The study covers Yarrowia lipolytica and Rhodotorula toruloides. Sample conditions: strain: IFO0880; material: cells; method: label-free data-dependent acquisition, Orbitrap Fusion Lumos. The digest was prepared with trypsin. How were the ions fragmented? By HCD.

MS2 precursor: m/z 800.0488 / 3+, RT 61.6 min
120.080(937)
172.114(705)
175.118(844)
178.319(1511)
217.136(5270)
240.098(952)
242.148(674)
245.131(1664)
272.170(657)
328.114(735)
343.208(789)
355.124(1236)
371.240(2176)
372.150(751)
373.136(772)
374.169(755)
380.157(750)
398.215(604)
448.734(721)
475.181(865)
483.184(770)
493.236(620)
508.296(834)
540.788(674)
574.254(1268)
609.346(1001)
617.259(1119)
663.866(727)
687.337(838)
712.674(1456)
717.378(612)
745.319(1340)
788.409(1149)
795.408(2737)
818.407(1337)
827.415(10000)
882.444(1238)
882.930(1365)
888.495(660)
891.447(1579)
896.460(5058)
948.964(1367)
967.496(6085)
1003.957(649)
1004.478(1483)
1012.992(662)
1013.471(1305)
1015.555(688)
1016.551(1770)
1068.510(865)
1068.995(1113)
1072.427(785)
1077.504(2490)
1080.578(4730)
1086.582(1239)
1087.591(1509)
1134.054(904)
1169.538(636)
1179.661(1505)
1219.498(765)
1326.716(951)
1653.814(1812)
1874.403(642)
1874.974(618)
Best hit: MLQ(deam)QDQPDDFVLATGETHPVR
Chance of being right: 80%
Other contenders: MLQQ(deam)DQPDDFVLATGETHPVR (prob. 20%)
The doubt is over which residue is modified.
Neutral mass: 2397.125 Da
Interpreted peaks for the leading candidate: 827.42 (y15 2+) | 967.50 (y9) | 217.14 (a2) | 896.46 (y8) | 1080.58 (y10) | 795.41 (y7) | 1077.50 (y19 2+) | 371.24 (y3) | 1653.81 (y15) | 245.13 (b2) | 891.45 (y16 2+) | 1179.66 (y11) | 1004.48 (y18-NH3 2+) | 948.96 (y17 2+) | 882.93 (y16-NH3 2+) | 745.32 (b6) | 818.41 (y15-H2O 2+) | 574.25 (internal-PDDFV) | 882.44 (y16-H2O 2+) | 617.26 (b5) | 1069.00 (y19-NH3 2+) | 609.35 (y5) | 1326.72 (y12) | 120.08 (imm. F) | 1134.05 (y20 2+) | 475.18 (internal-PDDF) | 1068.51 (y19-H2O 2+) | 175.12 (y1) | 687.34 (internal-PDDFVL) | 508.30 (y4) | 1072.43 (b9) | 373.14 (internal-Q(deam)QD) | 1219.50 (b10) | 374.17 (b3) | 372.15 (internal-QDQ) | 328.11 (internal-PDD) | 663.87 (y12 2+) | 448.73 (y8 2+) | 540.79 (y10 2+) | 1012.99 (y18 2+) | 398.22 (y7 2+)